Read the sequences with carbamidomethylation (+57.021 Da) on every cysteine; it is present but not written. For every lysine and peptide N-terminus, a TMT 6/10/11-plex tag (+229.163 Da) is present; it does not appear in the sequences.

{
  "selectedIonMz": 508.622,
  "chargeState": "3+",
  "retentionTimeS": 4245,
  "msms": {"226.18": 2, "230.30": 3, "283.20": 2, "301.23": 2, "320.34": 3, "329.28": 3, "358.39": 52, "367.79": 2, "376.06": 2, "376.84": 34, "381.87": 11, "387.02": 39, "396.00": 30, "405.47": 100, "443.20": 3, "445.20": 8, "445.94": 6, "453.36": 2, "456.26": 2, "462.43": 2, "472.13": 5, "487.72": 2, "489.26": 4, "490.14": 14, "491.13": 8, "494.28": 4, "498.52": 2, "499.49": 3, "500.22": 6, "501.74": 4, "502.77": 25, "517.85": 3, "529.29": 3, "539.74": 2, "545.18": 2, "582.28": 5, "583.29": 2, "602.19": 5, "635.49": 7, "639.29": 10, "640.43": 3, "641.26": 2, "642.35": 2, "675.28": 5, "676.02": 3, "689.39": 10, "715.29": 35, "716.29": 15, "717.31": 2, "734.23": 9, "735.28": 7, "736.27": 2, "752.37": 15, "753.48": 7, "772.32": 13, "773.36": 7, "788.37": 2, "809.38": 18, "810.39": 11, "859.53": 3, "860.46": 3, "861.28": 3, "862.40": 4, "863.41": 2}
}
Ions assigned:
- y(4)+, 490.14
- y(6)+ +PQ, 715.29
- y(6)++, 358.39
- y(7)+ +G, 772.32
- y(7)++, 387.02
- y(8)++ +L, 443.20
- b(4)+, 582.28
- b(5)+ +G, 639.29
- b(6)+ +L, 752.37
- b(6)++, 376.84
- b(7)+ +G, 809.38
- b(7)++, 405.47
- b(9)++ +PQ, 517.85
- b(12)++ +PAF, 675.28
- b(8)-H2O++ or b(8)-NH3++, 445.20
- precursor-H2O+++, 502.77
- b(4)+ M+1, 583.29
- b(5)+ M+1, 640.43
- y(6)+ M+1, 716.29
- b(6)+ M+1, 753.48
- y(7)+ M+1, 773.36
- b(7)+ M+1, 810.39
Rank 1: SPPAGLGPQPAFR (fairly high, 85%); alternatively something else (very low, 15%)
Mods: only the fixed ones
Formula: C67[13C]4H111N18[15N]O18
Share of listed intensity explained: 70%
Backbone bonds with an ion: 6 of 12
From protein: Plexin-A1 (Plxna1, P70206)
Protein's organism: Mus musculus
Specificity: one end was not made by the enzyme
Residues the ladder does not order: S1-A4, P8-Q9, P10-F12

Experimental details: The sample was prepared from Mus musculus. The proteins underwent trypsin digestion. Peptide fragmentation: CID. Fragment tolerance: 0.5 m/z.